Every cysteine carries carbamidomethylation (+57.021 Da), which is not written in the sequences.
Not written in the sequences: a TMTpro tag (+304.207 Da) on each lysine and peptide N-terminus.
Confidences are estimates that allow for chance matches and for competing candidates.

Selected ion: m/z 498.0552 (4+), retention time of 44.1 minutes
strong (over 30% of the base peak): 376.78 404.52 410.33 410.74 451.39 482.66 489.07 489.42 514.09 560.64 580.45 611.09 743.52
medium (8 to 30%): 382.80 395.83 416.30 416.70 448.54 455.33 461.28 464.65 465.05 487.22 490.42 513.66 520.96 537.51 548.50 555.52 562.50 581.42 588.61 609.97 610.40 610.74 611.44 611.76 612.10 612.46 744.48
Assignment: LHGKTTYEK (prob. 98%)
Modifications: only the fixed ones
Elemental formula: C72[13C]21H152N16[15N]6O24
Matched intensity: 23%
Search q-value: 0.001
Observed mass: 1988.192 Da
Identified fragments: {"y2": 580.45, "y1": 451.39, "b8^3 or b4-H2O^2": 514.09, "y3": 743.52, "y2 M+1": 581.42, "b2": 555.52, "b3": 612.46, "y3 M+1": 744.48}

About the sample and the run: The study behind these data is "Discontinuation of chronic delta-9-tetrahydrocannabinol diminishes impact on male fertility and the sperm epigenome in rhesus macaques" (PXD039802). Origin (species): Macaca mulatta. Conditions of this sample: run type: fraction series; material: seminal fluid; mixed conditions: pre-THC, moderate THC, heavy THC and post-discontinuation samples plus pooled reference. Digestion enzyme: trypsin. Instrument: Orbitrap Fusion. The fragment scans are low resolution (about ±0.5 m/z).